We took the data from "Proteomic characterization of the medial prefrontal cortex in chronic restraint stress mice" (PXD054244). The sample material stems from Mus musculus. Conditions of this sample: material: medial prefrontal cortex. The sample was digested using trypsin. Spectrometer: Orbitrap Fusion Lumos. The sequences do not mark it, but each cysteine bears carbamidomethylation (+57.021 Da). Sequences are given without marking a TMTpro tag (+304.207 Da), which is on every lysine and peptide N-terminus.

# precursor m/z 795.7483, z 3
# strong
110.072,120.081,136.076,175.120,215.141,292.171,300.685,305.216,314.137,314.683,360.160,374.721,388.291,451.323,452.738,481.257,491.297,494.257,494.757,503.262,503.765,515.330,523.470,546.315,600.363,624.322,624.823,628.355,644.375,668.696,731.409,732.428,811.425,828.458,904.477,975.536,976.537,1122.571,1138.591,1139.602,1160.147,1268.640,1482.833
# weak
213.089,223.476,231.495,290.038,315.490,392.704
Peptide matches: {"WHFETLEYFPSELGGLR": "99%"}
Mods: only the fixed ones; Chemical formula: C107[13C]7H162N24[15N]2O30; Order taken from the database: F3-E4, L6-E7, L13-L16
Annotated peaks: 110.072 is imm. H | 120.081 is imm. F | 136.076 is imm. Y | 175.120 is y1 | 215.141 is int. TL | 305.216 is intact tag | 314.137 is int. PSE | 314.683 is b2++ | 452.738 is b4++ | 491.297 is b1 | 494.257 is b5-H2O++ | 494.757 is b5-H2O++ M+1 | 503.262 is b5++ | 503.765 is b5++ M+1 | 515.330 is y5 | 600.363 is a2 | 624.322 is b7++ | 628.355 is b2 | 644.375 is y6 | 731.409 is y7 | 811.425 is y8-NH3 | 828.458 is y8 | 904.477 is b4 | 975.536 is y9 | 976.537 is y9 M+1 | 1138.591 is y10 | 1139.602 is y10 M+1